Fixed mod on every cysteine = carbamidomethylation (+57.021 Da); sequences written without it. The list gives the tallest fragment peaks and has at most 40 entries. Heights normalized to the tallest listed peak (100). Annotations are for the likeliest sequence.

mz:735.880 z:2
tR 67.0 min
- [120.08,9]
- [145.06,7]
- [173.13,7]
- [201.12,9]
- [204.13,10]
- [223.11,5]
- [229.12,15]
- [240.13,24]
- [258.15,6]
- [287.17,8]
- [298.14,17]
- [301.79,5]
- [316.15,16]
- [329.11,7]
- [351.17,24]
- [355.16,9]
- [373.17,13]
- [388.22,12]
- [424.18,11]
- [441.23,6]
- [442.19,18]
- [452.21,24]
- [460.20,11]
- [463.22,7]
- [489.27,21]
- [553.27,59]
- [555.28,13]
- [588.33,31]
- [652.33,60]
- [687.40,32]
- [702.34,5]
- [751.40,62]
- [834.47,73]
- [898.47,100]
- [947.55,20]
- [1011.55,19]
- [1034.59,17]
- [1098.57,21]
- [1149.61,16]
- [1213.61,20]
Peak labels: 204.13 [y2 +GK] | 351.17 [y3 +M[+15.9949]] | 452.21 [y4 +T] | 553.27 [y5 +T] | 652.33 [y6 +V] | 751.40 [y7 +V] | 898.47 [y8 +F] | 1011.55 [y9 +L] | 1213.61 [y11 +DS] | 145.06 [b2 +GS] | 258.15 [b3 +I] | 373.17 [b4 +D] | 460.20 [b5 +S] | 287.17 [y3-CH4SO] | 388.22 [y4-CH4SO] | 489.27 [y5-CH4SO] | 588.33 [y6-CH4SO] | 687.40 [y7-CH4SO] | 834.47 [y8-CH4SO] | 947.55 [y9-CH4SO] | 1034.59 [y10-CH4SO] | 1149.61 [y11-CH4SO] | 240.13 [b3-H2O] | 355.16 [b4-H2O] | 442.19 [b5-H2O] | 555.28 [b6-H2O] | 702.34 [b7-H2O] | 173.13 [int. SI-CO] | 201.12 [int. SI] | 229.12 [int. ID] | 298.14 [int. SID-H2O] | 316.15 [int. SID] | 463.22 [int. DSLF] | 120.08 [imm. F]
Proposed sequence: GSIDSLFVVTTM[+15.9949]GK 0.99
Modifications: oxidation on M12
Elemental formula: C64H107N15O22S
Theoretical neutral mass: 1469.7436 Da
Intensity explained: 94%
Cleavages seen: 11 of 13
Protein's organism: Sordaria macrospora
Residues whose order the peaks leave open: G1-S2, G13-K14

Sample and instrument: Organism of origin: Sordaria macrospora. Sample details: strain: R19027 (wild type); genotype: wild type; genome: PRJNA391581; material: mycelium; time: 7 days; medium: BMM liquid medium; method: trypsin digestion, pH 8. Protease: trypsin.